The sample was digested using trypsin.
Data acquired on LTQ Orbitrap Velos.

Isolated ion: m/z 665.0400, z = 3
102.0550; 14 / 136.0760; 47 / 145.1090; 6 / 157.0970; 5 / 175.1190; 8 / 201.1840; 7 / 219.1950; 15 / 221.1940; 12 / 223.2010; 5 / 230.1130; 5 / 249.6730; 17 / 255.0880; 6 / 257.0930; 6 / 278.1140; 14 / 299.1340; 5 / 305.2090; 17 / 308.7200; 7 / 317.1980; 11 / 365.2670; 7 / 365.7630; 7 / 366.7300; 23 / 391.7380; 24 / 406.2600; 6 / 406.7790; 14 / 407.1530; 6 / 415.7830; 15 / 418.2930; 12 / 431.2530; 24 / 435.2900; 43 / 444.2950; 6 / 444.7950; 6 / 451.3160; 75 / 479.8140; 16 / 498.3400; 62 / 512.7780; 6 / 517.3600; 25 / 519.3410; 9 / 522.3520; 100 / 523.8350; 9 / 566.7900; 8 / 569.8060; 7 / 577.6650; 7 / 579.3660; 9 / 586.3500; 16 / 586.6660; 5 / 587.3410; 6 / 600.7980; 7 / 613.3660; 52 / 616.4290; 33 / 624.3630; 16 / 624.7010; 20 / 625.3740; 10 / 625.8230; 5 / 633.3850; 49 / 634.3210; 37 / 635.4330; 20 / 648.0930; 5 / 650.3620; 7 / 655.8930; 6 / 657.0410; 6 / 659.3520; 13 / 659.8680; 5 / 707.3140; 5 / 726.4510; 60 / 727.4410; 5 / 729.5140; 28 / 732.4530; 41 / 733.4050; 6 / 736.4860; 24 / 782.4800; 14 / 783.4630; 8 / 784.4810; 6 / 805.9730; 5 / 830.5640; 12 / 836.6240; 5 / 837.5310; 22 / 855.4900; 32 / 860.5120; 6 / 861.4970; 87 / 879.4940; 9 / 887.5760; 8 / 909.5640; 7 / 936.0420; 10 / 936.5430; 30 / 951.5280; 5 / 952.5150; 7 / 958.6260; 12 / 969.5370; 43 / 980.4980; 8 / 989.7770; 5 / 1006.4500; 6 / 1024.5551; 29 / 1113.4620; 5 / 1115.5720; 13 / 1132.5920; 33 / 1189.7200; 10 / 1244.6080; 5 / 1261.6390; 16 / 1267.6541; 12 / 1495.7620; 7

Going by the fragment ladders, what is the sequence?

Precursor neutral mass is 1992.098 Da (m/z 665.0400, charge state 3+).

y series | from C-terminus | start H2O + H+ (19.018):
y1 175.1190: +156.1012 = R
y(n) 498.3400: +323.2210 = an open gap
y(n) 613.3660: +115.0260 = D
y(n) 726.4510: +113.0850 = L/I
y(n) 855.4900: +129.0390 = a mass that would fit E
y(n) 969.5370: +114.0470 = N
y(n) 1132.5920: +163.0550 = Y
y(n) 1261.6390: +129.0470 = E
Last y -> MH+ (whole peptide): 731.47 = an open gap

b series | from N-terminus | start H+ (1.007):
b1 406.2600: +405.2527 = T with the terminal +304.21
b2 519.3410: +113.0810 = L/I
b3 633.3850: +114.0440 = N
b4 732.4530: +99.0680 = V
b5 861.4970: +129.0440 = E
b6 1024.5551: +163.0581 = Y
b8 1267.6541: +243.0990 = possibly D + Q, or E + N, or G + W
b10 1495.7620: +228.1079 = possibly D + L/I, or E + V, or M + P

Together the steps give [iTRAQ8plex]-TLNVEYN[gap 129.0390]LD[gap 323.2210]R, with each open stretch written as its mass. Any L could be I.

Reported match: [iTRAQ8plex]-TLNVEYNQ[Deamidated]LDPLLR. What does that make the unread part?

129.0390 Da is Q[Deamidated], whose residues add up to 129.043.
323.2210 Da is PLL, whose residues add up to 323.221.
Peptide mass: 1992.083 Da (calculated).

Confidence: high
Peaks accounted for:
102.06	immonium E
136.08	immonium Y
175.12	y1
249.67	y4²⁺
406.26	b1
407.15	internal EYN
498.34	y4
519.34	b2
613.37	y5
633.39	b3
659.35	precursor-NH3³⁺
726.45	y6
732.45	b4
855.49	y7
861.50	b5
951.53	y8-H2O
952.52	y8-NH3
969.54	y8
1024.56	b6
1115.57	y9-NH3
1132.59	y9
1244.61	y10-NH3
1261.64	y10
1267.65	b8
1495.76	b10